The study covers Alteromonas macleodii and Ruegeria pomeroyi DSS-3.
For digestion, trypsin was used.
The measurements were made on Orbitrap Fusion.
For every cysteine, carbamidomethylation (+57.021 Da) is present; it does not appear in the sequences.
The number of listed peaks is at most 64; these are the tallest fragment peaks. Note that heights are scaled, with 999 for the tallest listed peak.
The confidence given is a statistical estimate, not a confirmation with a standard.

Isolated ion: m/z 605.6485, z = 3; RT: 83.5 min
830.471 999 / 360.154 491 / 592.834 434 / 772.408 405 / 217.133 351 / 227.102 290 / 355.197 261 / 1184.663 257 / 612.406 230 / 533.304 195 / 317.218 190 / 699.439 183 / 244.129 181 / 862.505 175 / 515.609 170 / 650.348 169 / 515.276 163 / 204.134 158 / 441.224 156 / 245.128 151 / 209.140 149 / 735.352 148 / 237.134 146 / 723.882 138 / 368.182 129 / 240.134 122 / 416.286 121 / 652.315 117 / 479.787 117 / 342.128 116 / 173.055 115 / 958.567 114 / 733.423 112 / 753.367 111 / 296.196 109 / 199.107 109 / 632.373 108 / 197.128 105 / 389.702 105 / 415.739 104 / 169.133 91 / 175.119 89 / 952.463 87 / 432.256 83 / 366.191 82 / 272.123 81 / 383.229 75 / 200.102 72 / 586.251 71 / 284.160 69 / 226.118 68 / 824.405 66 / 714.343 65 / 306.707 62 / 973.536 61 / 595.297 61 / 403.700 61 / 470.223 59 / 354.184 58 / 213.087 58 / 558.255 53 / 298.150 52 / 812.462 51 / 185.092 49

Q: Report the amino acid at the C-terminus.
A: Residue: arginine (R).

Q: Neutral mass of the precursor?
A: Computed: 1813.924 Da. Method: (m/z − 1.00728) × 3.

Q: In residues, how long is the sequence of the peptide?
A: A total of 17 residues.

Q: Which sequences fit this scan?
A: N[Deamidated]GVPFDPEKPTVTSGIR
P(correct): 95%
Lower-ranked matches: none

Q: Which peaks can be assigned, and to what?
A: 173.06 -> b2, 175.12 -> y1, 244.13 -> a3, 272.12 -> b3, 342.13 -> int(DPE), 355.20 -> int(PEK), 360.15 -> int(PFD), 415.74 -> y8 2+, 432.26 -> y4, 470.22 -> int(DPEK), 479.79 -> y9 2+, 515.28 -> y14 3+, 515.61 -> y14 3+ iso1, 533.30 -> y5, 586.25 -> int(PFDPE), 592.83 -> y11 2+, 632.37 -> y6, 650.35 -> y12 2+, 714.34 -> int(PFDPEK), 723.88 -> y13 2+, 733.42 -> y7, 772.41 -> y14 2+, 812.46 -> y8-H2O, 830.47 -> y8, 958.57 -> y9, 1184.66 -> y11